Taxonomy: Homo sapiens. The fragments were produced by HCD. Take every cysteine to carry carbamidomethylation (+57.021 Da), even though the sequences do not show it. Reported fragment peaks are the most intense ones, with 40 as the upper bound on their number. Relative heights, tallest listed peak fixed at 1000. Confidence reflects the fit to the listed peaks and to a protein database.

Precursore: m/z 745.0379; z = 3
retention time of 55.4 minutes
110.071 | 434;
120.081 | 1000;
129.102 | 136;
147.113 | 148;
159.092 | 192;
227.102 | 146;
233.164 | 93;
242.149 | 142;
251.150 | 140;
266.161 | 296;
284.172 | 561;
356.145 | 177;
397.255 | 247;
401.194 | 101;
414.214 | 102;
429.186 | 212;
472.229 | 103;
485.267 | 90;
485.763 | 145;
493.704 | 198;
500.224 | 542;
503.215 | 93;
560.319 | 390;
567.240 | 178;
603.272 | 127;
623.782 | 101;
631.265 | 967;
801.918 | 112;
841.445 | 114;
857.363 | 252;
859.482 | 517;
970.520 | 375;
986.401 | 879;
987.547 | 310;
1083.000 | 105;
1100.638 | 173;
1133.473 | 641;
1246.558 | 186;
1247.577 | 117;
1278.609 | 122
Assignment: SGFHAMPEEFLQLWYLHK
Confidence: 0.99
Elemental formula: C107H149N25O26S
Calculated mass: 2232.0826 Da
Bond coverage: 12 of 17
From protein: Alpha-N-acetylneuraminide alpha-2,8-sialyltransferase (ST8SIA1, Q92185)
Residues: 319-336
Species: Homo sapiens
Neutral mass: 2232.092 Da
Fragment assignments: 120.081 imm(F), 631.265 b6, 986.401 b9, 1133.473 b10, 284.172 y2, 500.224 b5, 859.482 y6, 110.071 imm(H), 560.319 y4, 970.520 y7-NH3, 987.547 y7, 266.161 y2-H2O, 857.363 b8, 397.255 y3, 429.186 b4, 493.704 b9++, 159.092 imm(W), 1246.558 b11, 567.240 b10++, 356.145 int. PEE, 147.113 y1, 227.102 int. PE, 485.763 y7-NH3++, 242.149 int. LQ, 251.150 int. LH, 129.102 y1-H2O, 603.272 a6, 801.918 y12++, 472.229 a5, 414.214 int. YLH, 401.194 a4, 623.782 b11++, 503.215 int. PEEF